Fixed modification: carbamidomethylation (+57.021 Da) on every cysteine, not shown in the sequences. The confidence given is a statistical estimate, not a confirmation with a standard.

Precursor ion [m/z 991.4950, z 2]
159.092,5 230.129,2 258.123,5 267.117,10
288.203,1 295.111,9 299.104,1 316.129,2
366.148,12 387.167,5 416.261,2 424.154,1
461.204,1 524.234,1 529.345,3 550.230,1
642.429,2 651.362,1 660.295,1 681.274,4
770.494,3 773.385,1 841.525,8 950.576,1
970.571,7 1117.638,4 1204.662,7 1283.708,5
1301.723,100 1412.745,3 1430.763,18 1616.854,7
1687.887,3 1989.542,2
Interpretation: MYAWEPSFEAQILQIR (confidence 0.99)
Mods: none
Calculated monoisotopic mass: 1980.9768 Da
Error: -0.7 ppm
Cleavages seen: 13 of 15
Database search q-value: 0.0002
From protein: ABC-type glutathione-S-conjugate transporter (LOC113497341, A0A7E5VWF1)
Organism: Trichoplusia ni
Peak assignments:
159.092,5(imm(W)) 230.129,2(internal AW-CO) 258.123,5(internal AW) 267.117,10(a2)
288.203,1(y2) 295.111,9(b2) 299.104,1(?) 316.129,2(internal WE)
366.148,12(b3) 387.167,5(internal AWE) 416.261,2(y3) 424.154,1(?)
461.204,1(internal EPSF) 524.234,1(?) 529.345,3(y4) 550.230,1(internal YAWE)
642.429,2(y5) 651.362,1(y11²⁺) 660.295,1(internal PSFEAQ) 681.274,4(b5)
770.494,3(y6) 773.385,1(?) 841.525,8(y7) 950.576,1(?)
970.571,7(y8) 1117.638,4(y9) 1204.662,7(y10) 1283.708,5(y11-H2O)
1301.723,100(y11) 1412.745,3(y12-H2O) 1430.763,18(y12) 1616.854,7(y13)
1687.887,3(y14) 1989.542,2(?)

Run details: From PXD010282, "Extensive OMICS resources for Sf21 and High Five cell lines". The study's record names Spodoptera frugiperda and Trichoplusia ni. Recorded for this sample: strain: High Five; material: cells; extract: tryptic peptides, high pH reversed-phase prefractionated; method: MaxQuant Andromeda peak list, HCD FTMS. Protein digestion was performed with trypsin. Processing: isotope clusters collapsed and converted to charge 1; other peaks left as measured.